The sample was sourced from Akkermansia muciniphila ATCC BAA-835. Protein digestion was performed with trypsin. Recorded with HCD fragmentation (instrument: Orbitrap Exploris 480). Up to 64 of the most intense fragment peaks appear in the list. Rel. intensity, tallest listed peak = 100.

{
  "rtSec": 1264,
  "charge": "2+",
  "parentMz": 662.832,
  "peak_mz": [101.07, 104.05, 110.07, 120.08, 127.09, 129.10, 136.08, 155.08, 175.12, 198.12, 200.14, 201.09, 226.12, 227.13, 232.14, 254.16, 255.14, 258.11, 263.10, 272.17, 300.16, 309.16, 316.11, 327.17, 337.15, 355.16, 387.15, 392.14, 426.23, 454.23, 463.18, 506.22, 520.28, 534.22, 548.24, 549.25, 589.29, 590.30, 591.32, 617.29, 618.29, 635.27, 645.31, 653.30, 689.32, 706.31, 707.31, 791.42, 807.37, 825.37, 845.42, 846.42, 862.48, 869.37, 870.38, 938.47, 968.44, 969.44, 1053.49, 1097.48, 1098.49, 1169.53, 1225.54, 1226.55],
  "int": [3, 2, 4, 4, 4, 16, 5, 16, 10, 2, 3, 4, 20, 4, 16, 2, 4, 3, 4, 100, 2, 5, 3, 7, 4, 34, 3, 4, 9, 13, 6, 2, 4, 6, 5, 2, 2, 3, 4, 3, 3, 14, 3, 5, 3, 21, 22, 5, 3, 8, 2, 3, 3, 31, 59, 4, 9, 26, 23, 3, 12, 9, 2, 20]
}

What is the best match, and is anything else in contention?
1. FDEAAKYIDPR, confident

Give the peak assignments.
imm. F (120.08), imm. Y (136.08), y1 (175.12), y2-H2O (254.16), y2-NH3 (255.14), b2 (263.10), y2 (272.17), DEA internal (316.11), DEAA internal (387.15), b3 (392.14), b4 (463.18), a5 (506.22), b5 (534.22), y10 2+ (589.29), b7-H2O (807.37), b7 (825.37), y7 (862.48), b8 (938.47), b9 (1053.49)

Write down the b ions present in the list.
b2, b3, b4, b5, b7, b8 and b9.

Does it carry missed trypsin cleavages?
1 missed: after K6.